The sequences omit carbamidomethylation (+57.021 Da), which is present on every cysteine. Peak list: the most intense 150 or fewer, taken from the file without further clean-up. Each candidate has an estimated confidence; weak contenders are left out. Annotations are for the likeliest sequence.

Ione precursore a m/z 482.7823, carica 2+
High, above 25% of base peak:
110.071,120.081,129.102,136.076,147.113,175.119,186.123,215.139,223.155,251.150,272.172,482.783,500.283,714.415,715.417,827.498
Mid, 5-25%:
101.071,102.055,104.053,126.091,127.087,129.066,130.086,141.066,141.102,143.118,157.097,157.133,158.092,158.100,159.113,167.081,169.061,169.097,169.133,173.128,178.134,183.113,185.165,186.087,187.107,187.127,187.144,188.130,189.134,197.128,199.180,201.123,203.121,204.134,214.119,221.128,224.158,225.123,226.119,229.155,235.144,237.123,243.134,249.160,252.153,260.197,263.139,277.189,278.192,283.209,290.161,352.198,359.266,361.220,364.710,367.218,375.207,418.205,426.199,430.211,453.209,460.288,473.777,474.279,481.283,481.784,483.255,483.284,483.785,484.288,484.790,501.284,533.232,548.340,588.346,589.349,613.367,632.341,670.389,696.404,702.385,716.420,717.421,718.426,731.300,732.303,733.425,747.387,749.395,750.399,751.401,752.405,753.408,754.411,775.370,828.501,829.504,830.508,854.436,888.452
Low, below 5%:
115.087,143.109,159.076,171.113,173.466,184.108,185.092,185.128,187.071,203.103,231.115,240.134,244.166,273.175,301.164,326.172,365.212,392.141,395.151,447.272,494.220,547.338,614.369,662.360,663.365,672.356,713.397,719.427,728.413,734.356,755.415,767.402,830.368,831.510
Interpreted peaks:
ion	m/z
y1	175.119
y4	500.283
y5	613.367
y6	714.415
y7	827.498
b2	251.150
b3	352.198
y1-NH3	158.092
y6-H2O	696.404
b4-H2O	447.272
a2	223.155
prec-H2O++	473.777
prec++	482.783
internal PVE	326.172
imm E	102.055
imm H	110.071
a2 iso1	224.158
b2 iso1	252.153
prec-H2O++ iso1	474.279
prec++ iso1	483.284
prec++ iso2	483.785
prec++ iso3	484.288
y4 iso1	501.284
y5 iso1	614.369
y6 iso1	715.417
y6 iso2	716.420
y6 iso3	717.421
y7 iso1	828.501
y7 iso2	829.504
Likeliest peptide: HITIPVER
Conf.: very likely
Other contenders: none
Precursor error: -0.1 ppm; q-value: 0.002; Residues the ladder does not order: P5-E7
Likely interfering peptide: GQVYILNKDEGGR, charge 3, m/z 483.59; its peaks: b2 186.087, y4 418.205, y5 533.232, y7 775.370, y8 888.452

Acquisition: The proteins had been digested by trypsin. Spectra from Orbitrap Fusion, fragmentation method HCD.